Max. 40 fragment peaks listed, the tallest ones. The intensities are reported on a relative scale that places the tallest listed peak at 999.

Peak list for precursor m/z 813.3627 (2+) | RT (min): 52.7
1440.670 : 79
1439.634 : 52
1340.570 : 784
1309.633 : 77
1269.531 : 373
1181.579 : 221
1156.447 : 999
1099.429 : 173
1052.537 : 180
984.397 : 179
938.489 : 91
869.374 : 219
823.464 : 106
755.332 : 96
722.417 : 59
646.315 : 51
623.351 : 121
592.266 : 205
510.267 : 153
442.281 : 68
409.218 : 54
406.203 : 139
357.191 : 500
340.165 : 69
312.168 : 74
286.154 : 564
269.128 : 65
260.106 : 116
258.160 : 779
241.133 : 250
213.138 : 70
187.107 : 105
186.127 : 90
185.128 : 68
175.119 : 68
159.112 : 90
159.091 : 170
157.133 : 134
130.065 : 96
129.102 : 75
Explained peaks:
* 175.12 = y_1 +R
* 406.20 = y_4 +GSS
* 592.27 = y_6 +GE
* 755.33 = y_7 +Y
* 869.37 = y_8 +N
* 984.40 = y_9 +D
* 1099.43 = y_10 +D
* 1156.45 = y_11 +G
* 1269.53 = y_12 +I
* 1340.57 = y_13 +A
* 1439.63 = y_14 +V
* 286.15 = b_2 +WV
* 357.19 = b_3 +A
* 258.16 = a_2
* 157.13 = internal AI-CO
* 185.13 = internal AI
* 159.09 = W immonium
Putative IDs:
1. WVAIGDDNYGEGSSR | very strong
Modified residues: none
Elemental formula: C69H100N20O26
Theoretical neutral mass: 1624.7118 Da
Backbone bonds with an ion: 11 of 14
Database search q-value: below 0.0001
From protein: Aconitate hydratase, mitochondrial (A0A7M7IW42)
Residues: 663-677
Residues the ladder does not order: G10-E11, G12-S14

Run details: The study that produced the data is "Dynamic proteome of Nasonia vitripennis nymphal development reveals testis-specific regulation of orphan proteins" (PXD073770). Species of origin: Nasonia vitripennis. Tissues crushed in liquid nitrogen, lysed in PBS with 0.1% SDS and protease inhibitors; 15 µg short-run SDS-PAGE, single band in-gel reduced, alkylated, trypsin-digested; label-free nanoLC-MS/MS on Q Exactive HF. The digestion used trypsin. Analysis was carried out on Q Exactive HF.